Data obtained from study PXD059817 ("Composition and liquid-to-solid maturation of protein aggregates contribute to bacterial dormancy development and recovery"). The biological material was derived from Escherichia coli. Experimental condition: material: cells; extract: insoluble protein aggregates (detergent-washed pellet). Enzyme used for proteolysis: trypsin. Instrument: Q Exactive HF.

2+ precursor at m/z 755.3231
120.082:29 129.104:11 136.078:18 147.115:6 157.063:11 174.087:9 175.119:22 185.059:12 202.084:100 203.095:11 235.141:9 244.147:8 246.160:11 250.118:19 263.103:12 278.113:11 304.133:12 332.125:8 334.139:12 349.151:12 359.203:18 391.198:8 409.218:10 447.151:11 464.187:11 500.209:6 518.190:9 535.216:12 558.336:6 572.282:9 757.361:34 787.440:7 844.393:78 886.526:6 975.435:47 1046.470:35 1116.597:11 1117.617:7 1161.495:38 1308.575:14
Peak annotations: 175.119 is y1, 409.218 is y3, 572.282 is y4, 757.361 is y6, 844.393 is y7, 975.435 is y8, 1046.470 is y9, 1161.495 is y10, 1308.575 is y11, 202.084 is b2, 349.151 is b3, 535.216 is b5, 185.059 is b2-NH3, 332.125 is b3-NH3, 447.151 is b4-NH3, 518.190 is b5-NH3, 174.087 is a2, 263.103 is internal FD, 334.139 is internal FDA, 120.082 is immonium F, 136.078 is immonium Y
Match: SNFDAMSGQYYAR, probability 99%
Mods: none
Chemical formula: C65H92N18O22S
Calculated mass: 1508.6354 Da
Cleavages seen: 9 of 12
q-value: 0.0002
Protein's organism: Escherichia coli
Residues the ladder does not order: S1-N2, G8-Q9, Y11-A12